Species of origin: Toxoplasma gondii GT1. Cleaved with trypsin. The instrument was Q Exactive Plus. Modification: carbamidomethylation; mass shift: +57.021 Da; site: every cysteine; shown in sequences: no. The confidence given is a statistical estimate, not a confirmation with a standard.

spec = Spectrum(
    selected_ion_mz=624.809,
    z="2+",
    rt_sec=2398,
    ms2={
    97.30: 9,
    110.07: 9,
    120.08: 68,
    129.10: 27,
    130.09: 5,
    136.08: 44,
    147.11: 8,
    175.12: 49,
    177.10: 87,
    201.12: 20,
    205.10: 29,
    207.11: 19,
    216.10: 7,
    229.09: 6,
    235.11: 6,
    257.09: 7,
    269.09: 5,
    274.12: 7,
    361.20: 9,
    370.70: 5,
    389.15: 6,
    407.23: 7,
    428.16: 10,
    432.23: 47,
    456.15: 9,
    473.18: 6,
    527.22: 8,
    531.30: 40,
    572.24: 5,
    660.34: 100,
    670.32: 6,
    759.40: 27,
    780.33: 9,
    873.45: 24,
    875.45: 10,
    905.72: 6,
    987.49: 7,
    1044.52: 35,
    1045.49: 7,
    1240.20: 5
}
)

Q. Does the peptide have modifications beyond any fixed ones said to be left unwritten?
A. No.

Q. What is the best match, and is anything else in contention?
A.
#1 GFGNNVEVAWR	0.99

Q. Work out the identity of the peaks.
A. 660.34 is y5+; 177.10 is a2+; 120.08 is imm. F; 175.12 is y1+; 432.23 is y3+; 531.30 is y4+; 1044.52 is y9+; 205.10 is b2+; 759.40 is y6+; 873.45 is y7+; 361.20 is y2+; 987.49 is y8+; 229.09 is int NN; 473.18 is b5-NH3+; 572.24 is b6-NH3+